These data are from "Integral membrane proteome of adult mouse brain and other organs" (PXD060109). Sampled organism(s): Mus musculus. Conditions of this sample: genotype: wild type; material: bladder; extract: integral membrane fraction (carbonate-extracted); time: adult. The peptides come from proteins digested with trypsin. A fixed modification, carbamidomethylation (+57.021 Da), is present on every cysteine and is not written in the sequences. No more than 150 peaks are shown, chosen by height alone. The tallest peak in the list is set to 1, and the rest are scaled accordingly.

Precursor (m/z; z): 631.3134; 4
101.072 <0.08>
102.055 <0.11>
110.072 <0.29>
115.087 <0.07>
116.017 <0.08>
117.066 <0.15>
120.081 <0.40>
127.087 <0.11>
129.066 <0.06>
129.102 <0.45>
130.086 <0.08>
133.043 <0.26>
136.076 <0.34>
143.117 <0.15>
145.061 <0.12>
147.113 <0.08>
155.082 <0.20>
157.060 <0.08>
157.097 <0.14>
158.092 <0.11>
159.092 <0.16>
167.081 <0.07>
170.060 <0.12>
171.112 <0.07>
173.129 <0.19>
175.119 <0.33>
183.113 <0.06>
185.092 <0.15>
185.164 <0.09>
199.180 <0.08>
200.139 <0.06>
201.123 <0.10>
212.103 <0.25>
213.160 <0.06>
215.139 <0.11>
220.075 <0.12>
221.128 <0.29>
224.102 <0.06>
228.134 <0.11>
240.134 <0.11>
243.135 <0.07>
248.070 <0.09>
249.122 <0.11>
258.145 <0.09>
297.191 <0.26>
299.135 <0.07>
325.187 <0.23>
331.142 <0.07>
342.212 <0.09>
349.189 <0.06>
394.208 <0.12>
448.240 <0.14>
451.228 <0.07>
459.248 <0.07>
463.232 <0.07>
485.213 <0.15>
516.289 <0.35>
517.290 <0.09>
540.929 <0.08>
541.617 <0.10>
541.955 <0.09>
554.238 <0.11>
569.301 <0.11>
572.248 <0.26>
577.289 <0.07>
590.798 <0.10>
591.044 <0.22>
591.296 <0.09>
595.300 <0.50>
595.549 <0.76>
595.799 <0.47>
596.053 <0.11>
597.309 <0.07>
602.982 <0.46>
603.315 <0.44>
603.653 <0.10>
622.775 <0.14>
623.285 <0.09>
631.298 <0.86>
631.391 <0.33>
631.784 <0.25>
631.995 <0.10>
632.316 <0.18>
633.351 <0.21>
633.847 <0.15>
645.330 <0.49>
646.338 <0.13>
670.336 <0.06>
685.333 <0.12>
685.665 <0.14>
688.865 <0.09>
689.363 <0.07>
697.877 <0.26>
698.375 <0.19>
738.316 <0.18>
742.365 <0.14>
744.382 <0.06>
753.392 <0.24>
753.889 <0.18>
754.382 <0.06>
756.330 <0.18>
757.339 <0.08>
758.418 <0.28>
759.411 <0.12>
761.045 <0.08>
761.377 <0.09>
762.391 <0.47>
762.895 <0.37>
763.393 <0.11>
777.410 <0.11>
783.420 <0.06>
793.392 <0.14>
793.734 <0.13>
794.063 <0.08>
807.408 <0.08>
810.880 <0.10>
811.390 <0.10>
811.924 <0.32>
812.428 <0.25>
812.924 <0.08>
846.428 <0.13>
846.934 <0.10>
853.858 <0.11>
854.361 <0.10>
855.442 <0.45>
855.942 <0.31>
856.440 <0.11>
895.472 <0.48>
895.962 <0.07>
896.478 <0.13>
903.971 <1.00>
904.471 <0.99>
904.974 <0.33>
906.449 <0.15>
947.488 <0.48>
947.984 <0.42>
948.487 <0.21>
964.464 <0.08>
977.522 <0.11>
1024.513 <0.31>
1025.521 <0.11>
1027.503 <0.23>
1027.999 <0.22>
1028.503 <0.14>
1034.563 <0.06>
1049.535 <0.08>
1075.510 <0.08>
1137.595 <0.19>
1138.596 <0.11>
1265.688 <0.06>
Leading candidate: GSPGGLCSPSVEEKLEHLENQVR
Confidence in the match: almost certain, 99%
Alternatives: none
Formula: C105H172N32O38S; Precursor error: +0.6 ppm; Matched intensity: 68%; Backbone bonds with an ion: 18 of 22; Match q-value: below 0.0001; Protein: BRI3-binding protein (Bri3bp, Q8BXV2); Location: 212-234; Organism: Mus musculus; Neutral mass: 2521.224 Da; Stretches of unproven order: G1-S2, G5-L6, N20-V22
Labelled peaks: 101.072 [Q immonium] | 102.055 [E immonium] | 110.072 [H immonium] | 117.066 [a2+] | 127.087 [int PG-CO] | 133.043 [C(cam) immonium] | 143.117 [int GL-CO] | 145.061 [b2+] | 155.082 [int PG] | 157.097 [int SP-CO] | 158.092 [y1-NH3+] | 167.081 [int SP-H2O] | 171.112 [int GL] | 175.119 [y1+] | 185.092 [int SP] | 200.139 [int QV-CO] | 212.103 [int PGG] | 215.139 [int LE-CO] | 220.075 [int CS-CO] | 224.102 [b3-H2O+] | 228.134 [int QV] | 240.134 [int EK-H2O] | 243.135 [int LE] | 248.070 [int CS] | 258.145 [int EK] | 299.135 [b4+] | 325.187 [int PGGL] | 331.142 [int GLC] | 448.240 [y7++] | 451.228 [b6-H2O+] | 516.289 [y4+] | 517.290 [y4+ isotope] | 541.617 [y13+++] | 541.955 [y13+++ isotope] | 569.301 [y9++] | 572.248 [int PGGLCS] | 595.300 [y21++++] | 595.549 [y21++++ isotope] | 595.799 [y21++++ 2nd isotope] | 596.053 [y21++++ 3rd isotope] | 602.982 [y15+++] | 603.315 [y15+++ isotope] | 603.653 [y15+++ 2nd isotope] | 633.351 [y10++] | 633.847 [y10++ isotope] | 645.330 [y5+] | 646.338 [y5+ isotope] | 670.336 [int PSVEEK] | 685.333 [y17+++] | 685.665 [y17+++ isotope] | 688.865 [y11-H2O++] | 689.363 [y11-H2O++ isotope] | 697.877 [y11++] | 698.375 [y11++ isotope] | 753.392 [y12-H2O++] | 753.889 [y12-H2O++ isotope] | 758.418 [y6+] | 761.045 [y20+++] | 761.377 [y20+++ isotope] | 762.391 [y12++] | 762.895 [y12++ isotope] | 763.393 [y12++ 2nd isotope] | 793.392 [y21+++] | 811.924 [y13++] | 812.428 [y13++ isotope] | 812.924 [y13++ 2nd isotope] | 846.428 [y14-H2O++] | 846.934 [y14-H2O++ isotope] | 855.442 [y14++] | 855.942 [y14++ isotope] | 856.440 [y14++ 2nd isotope] | 895.472 [y7+] | 896.478 [y7+ isotope] | 903.971 [y15++] | 904.471 [y15++ isotope] | 904.974 [y15++ 2nd isotope] | 947.488 [y16++] | 947.984 [y16++ isotope] | 948.487 [y16++ 2nd isotope] | 1024.513 [y8+] | 1025.521 [y8+ isotope] | 1027.503 [y17++] | 1027.999 [y17++ isotope] | 1028.503 [y17++ 2nd isotope] | 1137.595 [y9+] | 1138.596 [y9+ isotope] | 1265.688 [y10+]